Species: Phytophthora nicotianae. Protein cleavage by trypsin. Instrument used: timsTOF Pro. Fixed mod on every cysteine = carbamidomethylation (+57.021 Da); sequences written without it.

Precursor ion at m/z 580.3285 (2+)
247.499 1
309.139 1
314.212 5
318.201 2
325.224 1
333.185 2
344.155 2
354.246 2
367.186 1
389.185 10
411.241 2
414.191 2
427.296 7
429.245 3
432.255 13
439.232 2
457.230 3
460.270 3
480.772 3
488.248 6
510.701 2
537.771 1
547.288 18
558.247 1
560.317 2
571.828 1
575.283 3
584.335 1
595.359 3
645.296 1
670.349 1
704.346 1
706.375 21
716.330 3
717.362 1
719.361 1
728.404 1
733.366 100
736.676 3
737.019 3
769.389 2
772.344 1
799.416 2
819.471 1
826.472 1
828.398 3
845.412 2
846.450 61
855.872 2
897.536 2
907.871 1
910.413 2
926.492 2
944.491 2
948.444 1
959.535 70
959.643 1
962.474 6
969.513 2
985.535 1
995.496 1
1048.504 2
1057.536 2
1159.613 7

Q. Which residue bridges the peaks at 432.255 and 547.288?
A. The interval measures 115.033 and matches aspartate (D), residue mass 115.027.

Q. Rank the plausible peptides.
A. TVLLWDVASR (very strong)

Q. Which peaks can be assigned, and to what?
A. b3+ = 314.212, y3+ = 333.185, y6++ = 367.186, b4+ = 427.296, y4+ = 432.255, y5+ = 547.288, b5-H2O+ = 595.359, y6-NH3+ = 716.330, b6+ = 728.404, y6+ = 733.366, y7+ = 846.450, y8+ = 959.535, b9+ = 985.535

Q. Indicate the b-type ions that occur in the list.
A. b3, b4, b6 and b9.

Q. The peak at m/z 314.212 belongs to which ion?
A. The annotation at m/z 314.212 is b3+, which stands for the first 3 residues (TVL), charge 1+.

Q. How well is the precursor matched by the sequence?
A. Calculation gives m/z 580.3271, hence an error of +2.4 ppm.

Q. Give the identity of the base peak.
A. The ion observed at m/z 733.366 is y6+. It represents the last 6 residues (WDVASR), charge 1+.